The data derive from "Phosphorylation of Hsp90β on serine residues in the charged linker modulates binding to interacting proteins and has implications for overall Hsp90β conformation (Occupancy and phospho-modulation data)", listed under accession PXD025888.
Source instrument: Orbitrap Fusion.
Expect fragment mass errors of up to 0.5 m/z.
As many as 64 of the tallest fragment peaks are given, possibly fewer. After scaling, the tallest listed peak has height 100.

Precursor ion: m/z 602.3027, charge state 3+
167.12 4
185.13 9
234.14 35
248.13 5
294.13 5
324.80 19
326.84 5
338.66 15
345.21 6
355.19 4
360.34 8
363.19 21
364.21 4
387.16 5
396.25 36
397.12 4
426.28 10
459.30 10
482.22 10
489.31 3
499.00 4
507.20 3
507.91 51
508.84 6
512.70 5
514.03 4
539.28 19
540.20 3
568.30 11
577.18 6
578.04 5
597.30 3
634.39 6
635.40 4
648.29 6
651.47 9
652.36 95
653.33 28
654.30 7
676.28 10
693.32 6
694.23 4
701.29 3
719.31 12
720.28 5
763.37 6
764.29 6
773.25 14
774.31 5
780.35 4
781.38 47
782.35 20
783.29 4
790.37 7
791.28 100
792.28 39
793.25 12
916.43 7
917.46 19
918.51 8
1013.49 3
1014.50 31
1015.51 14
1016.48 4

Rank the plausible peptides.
{"R[Label:13C(6)15N(4)]GEEGHDPK[Label:13C(6)15N(2)]EPEQLR[Label:13C(6)15N(4)]": 0.99}

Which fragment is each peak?
791.28 -> b7 or y13++; 652.36 -> y5; 507.91 -> y8++; 781.38 -> y6; 396.25 -> b7++; 1014.50 -> y8; 653.33 -> y5 isotope; 782.35 -> y6 isotope; 917.46 -> y7; 539.28 -> b5; 338.66 -> b6++; 1015.51 -> y8 isotope; 773.25 -> b7-H2O; 568.30 -> b10-H2O++; 676.28 -> b6; 459.30 -> y7++; 426.28 -> y3; 482.22 -> b4; 185.13 -> y1; 918.51 -> y7 isotope; 763.37 -> y6-H2O; 648.29 -> a6; 577.18 -> b10++; 512.70 -> b9++; 167.12 -> y1-H2O; 540.20 -> b5 isotope

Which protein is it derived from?
Heterogeneous nuclear ribonucleoprotein A3 (HNRNPA3, P51991), residues 21 to 35.

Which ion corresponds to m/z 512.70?
What appears at m/z 512.70 is b9++, namely the first 9 residues (RGEEGHDPK), charge 2+.

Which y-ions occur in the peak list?
y1, y3, y5, y6, y7 and y8.

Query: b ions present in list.
b4, b5, b6, b7, b9 and b10.